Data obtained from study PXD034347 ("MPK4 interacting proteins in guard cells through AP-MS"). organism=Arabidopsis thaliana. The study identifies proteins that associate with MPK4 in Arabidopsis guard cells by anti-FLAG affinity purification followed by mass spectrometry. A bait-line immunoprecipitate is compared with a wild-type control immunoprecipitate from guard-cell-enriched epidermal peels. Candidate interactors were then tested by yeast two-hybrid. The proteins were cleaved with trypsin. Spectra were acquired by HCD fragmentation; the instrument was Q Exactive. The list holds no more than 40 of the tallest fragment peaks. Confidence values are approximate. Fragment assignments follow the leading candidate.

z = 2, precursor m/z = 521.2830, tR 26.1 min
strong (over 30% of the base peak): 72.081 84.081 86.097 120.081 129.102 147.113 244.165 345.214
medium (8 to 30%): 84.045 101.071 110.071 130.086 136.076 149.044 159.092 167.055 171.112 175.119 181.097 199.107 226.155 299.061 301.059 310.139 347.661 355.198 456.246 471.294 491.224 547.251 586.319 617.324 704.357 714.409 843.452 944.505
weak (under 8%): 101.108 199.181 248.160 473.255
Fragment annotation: 147.113 -> y1 +K; 244.165 -> y2 +P; 471.294 -> y4 +VQ; 586.319 -> y5 +D; 714.409 -> y6 +K; 843.452 -> y7 +E; 944.505 -> y8 +T; 199.107 -> b2 +PT; 456.246 -> b4 +EK; 129.102 -> y1-H2O; 130.086 -> y1-NH3; 226.155 -> y2-H2O; 355.198 -> y3-NH3; 181.097 -> b2-H2O; 310.139 -> b3-H2O; 171.112 -> a2; 72.081 -> immonium V; 84.045 -> immonium E-H2O; 84.081 -> immonium K-NH3; 101.071 -> immonium Q; 101.108 -> immonium K
Assignment: PTEKDVQPK
Conf.: 99%
Close rivals: -
PTMs: none | Calculated monoisotopic mass: 1040.5502 Da | Error: +1.2 ppm | Explained intensity: 61% | Cleavages seen: 7 of 8 | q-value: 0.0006 | Measured neutral mass: 1040.551 Da